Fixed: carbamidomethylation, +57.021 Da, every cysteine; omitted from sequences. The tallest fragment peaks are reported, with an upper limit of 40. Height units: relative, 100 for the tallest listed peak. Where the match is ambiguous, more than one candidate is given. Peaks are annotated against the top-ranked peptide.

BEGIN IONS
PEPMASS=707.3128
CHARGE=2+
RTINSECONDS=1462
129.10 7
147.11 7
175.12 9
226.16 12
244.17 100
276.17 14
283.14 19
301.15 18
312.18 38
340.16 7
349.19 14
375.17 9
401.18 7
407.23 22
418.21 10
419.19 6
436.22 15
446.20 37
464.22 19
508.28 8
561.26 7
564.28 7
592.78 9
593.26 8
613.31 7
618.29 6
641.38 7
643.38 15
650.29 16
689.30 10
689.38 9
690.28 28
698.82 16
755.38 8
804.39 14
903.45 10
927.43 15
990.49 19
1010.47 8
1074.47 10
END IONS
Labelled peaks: 312.18 is y2, 464.22 is y9^2, 650.29 is y12^2, 927.43 is y9, 1074.47 is y10, 175.12 is y1, 755.38 is y7, 1010.47 is y10-64, 613.31 is y5, 340.16 is b3, 618.29 is y12-64^2
Top candidate: NPQM(+15.99)GDAASVDHR
Reliability: 99%
Chemical formula: C55H88N20O22S
Calculated mass: 1412.6103 Da
Precursor error: +0.5 ppm
Matched intensity: 24%
Bonds covered: 7 of 12
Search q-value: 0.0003
Protein match: Formin binding protein 1 (FNBP1, A0A8V1A961)
Location: 476-488
Taxon: Gallus gallus
Precursor neutral mass: 1412.611 Da

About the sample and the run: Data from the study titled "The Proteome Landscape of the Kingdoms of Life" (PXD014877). Conditions of this sample: organism: Gallus gallus; fraction: high-pH fraction 7. Peptides were produced with trypsin as the protease. Acquisition: HCD on Q Exactive.